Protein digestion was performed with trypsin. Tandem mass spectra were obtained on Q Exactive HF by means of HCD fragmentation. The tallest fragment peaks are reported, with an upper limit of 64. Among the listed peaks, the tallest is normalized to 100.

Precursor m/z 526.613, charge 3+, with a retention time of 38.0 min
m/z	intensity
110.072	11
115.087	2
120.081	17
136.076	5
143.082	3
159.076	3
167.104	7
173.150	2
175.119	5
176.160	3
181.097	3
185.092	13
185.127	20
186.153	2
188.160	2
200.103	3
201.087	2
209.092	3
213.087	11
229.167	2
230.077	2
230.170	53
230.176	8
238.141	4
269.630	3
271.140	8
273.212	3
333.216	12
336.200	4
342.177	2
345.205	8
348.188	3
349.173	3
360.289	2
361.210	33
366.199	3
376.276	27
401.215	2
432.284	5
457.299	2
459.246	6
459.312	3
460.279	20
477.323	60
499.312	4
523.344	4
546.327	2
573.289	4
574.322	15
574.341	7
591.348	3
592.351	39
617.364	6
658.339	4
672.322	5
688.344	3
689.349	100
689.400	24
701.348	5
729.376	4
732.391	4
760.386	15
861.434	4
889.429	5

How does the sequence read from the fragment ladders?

The neutral mass calculated from the precursor m/z 526.613 and charge 3+ is 1576.817 Da.

The y series goes from the C-terminus, and its starting value is water plus a proton (19.018):
y1 376.276: +357.258 = K(+229.16)
y2 477.323: +101.047 = T
y3 592.351: +115.028 = D
y4 689.400: +97.049 = P
Taking the last y ion from MH+ leaves 888.42 = a gap (residues unknown)

b fragments, read from the N-terminus, starting with one proton (1.007):
b1 361.210: +360.203 = M with the terminal +229.16
b2 460.279: +99.069 = V
b3 574.322: +114.043 = N
b4 689.349: +115.027 = D
b5 760.386: +71.037 = A
b6 889.429: +129.043 = E

Spectrum assigned to (+229.16)-MVNDAEPDTK(+229.16) (calc. 1576.817 Da).

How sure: high
Peak identities:
376.276 → y1
477.323 → y2
592.351 → y3
689.400 → y4
345.205 → y4(2+)
361.210 → b1
460.279 → b2
574.322 → b3
689.349 → b4
760.386 → b5
889.429 → b6
459.312 → y2-18
574.341 → y3-18
336.200 → y4-18(2+)
401.215 → y5-17(2+)
672.322 → b4-17
333.216 → a1
432.284 → a2
546.327 → a3
732.391 → a5
861.434 → a6
185.092 → int. PD-28
201.087 → int. AE
213.087 → int. PD
230.077 → int. ND
230.170 → cleaved tag